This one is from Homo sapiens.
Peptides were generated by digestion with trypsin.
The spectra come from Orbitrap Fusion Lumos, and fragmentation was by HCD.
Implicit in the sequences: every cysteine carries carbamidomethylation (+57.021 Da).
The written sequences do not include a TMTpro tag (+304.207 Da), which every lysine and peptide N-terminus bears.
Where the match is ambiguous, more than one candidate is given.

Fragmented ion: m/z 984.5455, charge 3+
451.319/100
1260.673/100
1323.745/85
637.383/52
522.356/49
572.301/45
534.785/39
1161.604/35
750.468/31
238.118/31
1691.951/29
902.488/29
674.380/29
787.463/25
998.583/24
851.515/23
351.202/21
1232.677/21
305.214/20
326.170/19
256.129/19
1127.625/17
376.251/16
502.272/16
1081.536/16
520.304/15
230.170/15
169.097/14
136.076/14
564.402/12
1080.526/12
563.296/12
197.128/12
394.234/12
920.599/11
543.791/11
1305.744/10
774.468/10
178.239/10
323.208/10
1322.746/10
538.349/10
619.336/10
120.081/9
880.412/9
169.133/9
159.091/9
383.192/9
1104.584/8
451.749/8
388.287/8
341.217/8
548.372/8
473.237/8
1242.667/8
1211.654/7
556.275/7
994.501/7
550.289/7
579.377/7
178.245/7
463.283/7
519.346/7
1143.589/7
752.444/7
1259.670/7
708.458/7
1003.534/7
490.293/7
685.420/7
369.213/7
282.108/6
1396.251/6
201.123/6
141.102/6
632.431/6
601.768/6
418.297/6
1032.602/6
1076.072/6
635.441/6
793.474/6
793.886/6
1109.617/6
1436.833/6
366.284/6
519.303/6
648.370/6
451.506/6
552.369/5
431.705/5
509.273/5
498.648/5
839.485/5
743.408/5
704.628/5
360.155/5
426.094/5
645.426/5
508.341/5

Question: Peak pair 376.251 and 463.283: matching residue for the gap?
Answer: The spacing comes out at 87.032. That corresponds to serine (S), residue mass 87.032.

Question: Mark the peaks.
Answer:
- y1 +K, 451.32
- y2 +A, 522.36
- y3 +D, 637.38
- y4 +I, 750.47
- y5 +T, 851.52
- y6 +F, 998.58
- y7 +E, 1127.63
- y9 +PV, 1323.75
- y10 +L, 1436.83
- y13 +PAS, 1691.95
- b1 +A, 376.25
- b2 +S, 463.28
- b3 +G, 520.30
- b5 +PG, 674.38
- b6 +L, 787.46
- b7 +N[Deamidated], 902.49
- b8 +T, 1003.53
- b9 +T, 1104.58
- b10 +G, 1161.60
- b11 +V, 1260.67
- y7-H2O, 1109.62
- y9-H2O, 1305.74
- b10-H2O, 1143.59
- b11-H2O, 1242.67
- a11, 1232.68
- int PA-CO, 141.10
- int PA, 169.10
- int VP-CO, 169.13
- int VP, 197.13
- int SL, 201.12
- int PAS-H2O, 238.12
- int PAS, 256.13
- int PVE, 326.17
- int PASL, 369.21
- int PGLN[Deamidated], 383.19
- int PVEF, 473.24
- Imm-F, 120.08
- intact tag, 305.21

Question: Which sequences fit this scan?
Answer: ASGPGLN[Deamidated]TTGVPASLPVEFTIDAK - high, 99%

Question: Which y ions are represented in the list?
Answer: y1, y2, y3, y4, y5, y6, y7, y9, y10 and y13.